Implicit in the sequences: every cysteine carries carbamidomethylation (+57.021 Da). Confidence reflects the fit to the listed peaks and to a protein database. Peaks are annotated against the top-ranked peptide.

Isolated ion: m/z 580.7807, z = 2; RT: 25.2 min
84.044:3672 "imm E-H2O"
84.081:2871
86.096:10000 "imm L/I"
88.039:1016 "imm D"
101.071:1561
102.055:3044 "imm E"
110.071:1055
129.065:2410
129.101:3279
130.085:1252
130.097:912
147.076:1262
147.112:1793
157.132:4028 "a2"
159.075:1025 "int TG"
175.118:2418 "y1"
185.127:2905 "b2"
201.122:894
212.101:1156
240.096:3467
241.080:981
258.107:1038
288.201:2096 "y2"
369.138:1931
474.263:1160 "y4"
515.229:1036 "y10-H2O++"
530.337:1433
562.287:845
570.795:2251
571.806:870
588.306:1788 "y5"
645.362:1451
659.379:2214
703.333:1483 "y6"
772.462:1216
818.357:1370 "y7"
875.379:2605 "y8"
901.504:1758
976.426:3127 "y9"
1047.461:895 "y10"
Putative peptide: LATGDDNGEIR
Confidence: 99%
Mods: none | Elemental formula: C46H77N15O20 | Monoisotopic mass: 1159.5469 Da | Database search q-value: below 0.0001 | Protein match: Apoptotic protease-activating factor 1 (APAF1, A0A671VQ00) | Protein's organism: Sparus aurata | Precursor neutral mass: 1159.547 Da | Order taken from the database: G8-E9

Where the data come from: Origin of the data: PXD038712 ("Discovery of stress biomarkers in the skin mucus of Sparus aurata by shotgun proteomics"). The sample is from Sparus aurata. Experimental condition: material: skin mucus; treatment: repeated net-handling. The proteins had been digested by trypsin. MS used: Q Exactive.